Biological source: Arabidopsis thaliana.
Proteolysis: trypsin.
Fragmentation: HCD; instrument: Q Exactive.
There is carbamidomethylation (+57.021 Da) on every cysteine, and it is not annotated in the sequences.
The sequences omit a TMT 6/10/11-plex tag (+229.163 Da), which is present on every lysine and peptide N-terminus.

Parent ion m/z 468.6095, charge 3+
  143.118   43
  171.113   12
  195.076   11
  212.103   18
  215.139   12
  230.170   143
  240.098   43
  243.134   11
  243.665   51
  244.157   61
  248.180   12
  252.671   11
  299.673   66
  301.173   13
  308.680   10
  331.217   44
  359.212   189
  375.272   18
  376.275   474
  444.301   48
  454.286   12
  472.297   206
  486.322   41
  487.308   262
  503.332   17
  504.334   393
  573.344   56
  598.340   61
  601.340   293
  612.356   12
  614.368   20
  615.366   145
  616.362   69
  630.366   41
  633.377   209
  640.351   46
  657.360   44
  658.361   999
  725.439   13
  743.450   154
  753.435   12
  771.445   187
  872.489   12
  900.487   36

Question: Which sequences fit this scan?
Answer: ELEGLEQK
ID confidence: very high

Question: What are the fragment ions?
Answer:
* 376.275 = y1
* 504.334 = y2
* 252.671 = y2++
* 633.377 = y3
* 359.212 = b1
* 472.297 = b2
* 601.340 = b3
* 658.361 = b4
* 771.445 = b5
* 900.487 = b6
* 486.322 = y2-H2O
* 487.308 = y2-NH3
* 244.157 = y2-NH3++
* 615.366 = y3-H2O
* 308.680 = y3-NH3++
* 454.286 = b2-H2O
* 640.351 = b4-H2O
* 753.435 = b5-H2O
* 331.217 = a1
* 444.301 = a2
* 573.344 = a3
* 630.366 = a4
* 743.450 = a5
* 872.489 = a6
* 143.118 = internal GL-CO
* 171.113 = internal GL
* 215.139 = internal LE-CO
* 243.134 = internal LE
* 230.170 = intact tag

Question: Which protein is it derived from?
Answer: Argininosuccinate synthase, chloroplastic (At4g24830, Q9SZX3), residues 137 to 144 (shared; other genes: 1).

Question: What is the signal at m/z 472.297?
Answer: You are looking at b2 at m/z 472.297, which corresponds to the first 2 residues (EL), charge 1+.